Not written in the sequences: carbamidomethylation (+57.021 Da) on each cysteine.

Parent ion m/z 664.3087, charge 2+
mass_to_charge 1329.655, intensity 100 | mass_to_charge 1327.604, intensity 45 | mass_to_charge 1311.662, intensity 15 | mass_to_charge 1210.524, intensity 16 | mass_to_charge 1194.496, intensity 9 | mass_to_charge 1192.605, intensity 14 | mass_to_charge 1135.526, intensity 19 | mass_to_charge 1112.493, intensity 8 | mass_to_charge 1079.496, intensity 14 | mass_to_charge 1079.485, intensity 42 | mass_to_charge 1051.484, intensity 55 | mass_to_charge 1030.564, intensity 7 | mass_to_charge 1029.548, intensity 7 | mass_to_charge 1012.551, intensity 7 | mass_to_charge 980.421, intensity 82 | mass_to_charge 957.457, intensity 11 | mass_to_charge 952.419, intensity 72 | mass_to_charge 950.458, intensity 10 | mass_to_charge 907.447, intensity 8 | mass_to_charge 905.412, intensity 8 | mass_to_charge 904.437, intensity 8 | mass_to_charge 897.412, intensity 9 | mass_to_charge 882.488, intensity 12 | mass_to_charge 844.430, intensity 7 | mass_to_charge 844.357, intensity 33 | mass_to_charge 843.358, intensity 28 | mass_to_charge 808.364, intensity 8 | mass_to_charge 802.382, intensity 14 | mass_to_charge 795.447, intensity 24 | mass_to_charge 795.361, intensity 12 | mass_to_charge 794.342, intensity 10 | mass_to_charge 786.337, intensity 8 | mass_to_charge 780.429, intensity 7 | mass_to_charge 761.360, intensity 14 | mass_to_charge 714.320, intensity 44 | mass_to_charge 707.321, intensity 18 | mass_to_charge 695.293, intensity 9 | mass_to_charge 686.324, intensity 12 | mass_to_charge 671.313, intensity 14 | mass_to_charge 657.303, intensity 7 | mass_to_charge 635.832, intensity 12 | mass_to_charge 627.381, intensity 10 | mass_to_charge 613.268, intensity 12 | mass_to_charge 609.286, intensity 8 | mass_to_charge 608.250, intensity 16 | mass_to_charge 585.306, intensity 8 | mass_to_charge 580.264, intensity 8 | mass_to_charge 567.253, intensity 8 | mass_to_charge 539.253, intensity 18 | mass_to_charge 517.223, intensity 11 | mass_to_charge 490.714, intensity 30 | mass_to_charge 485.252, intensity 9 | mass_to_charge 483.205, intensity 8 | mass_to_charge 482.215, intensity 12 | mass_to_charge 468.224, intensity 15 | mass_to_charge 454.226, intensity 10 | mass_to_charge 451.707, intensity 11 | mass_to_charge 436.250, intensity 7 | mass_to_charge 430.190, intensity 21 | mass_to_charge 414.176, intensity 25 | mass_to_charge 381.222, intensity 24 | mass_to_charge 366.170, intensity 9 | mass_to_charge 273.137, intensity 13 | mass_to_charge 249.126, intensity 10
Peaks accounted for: 249.126 [y2], 414.176 [internal-HFE], 430.190 [b5], 485.252 [y4], 490.714 [b9^2], 539.253 [a6], 567.253 [b6], 686.324 [a7], 714.320 [b7], 761.360 [y6], 843.358 [b8], 952.419 [a9], 980.421 [b9], 1051.484 [a10], 1079.496 [b10], 1210.524 [b11], 1327.604 [precursor]
Candidate sequences: {"GDLSGHFEHVMV": 0.99}
PTMs: none
Matched intensity: 43%
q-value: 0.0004
Species: Mus musculus
Stretches of unproven order: G1-G5

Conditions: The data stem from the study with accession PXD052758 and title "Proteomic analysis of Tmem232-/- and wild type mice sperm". Taxonomy: Mus musculus. Experimental condition: material: sperm from caudal epididymis; time: 8 weeks old; multiplexed genotypes: Tmem232 knockout and wild type. Digested with trypsin. Instrument: timsTOF Pro. Fragments with a clear isotope pattern were recalculated as singly charged ions.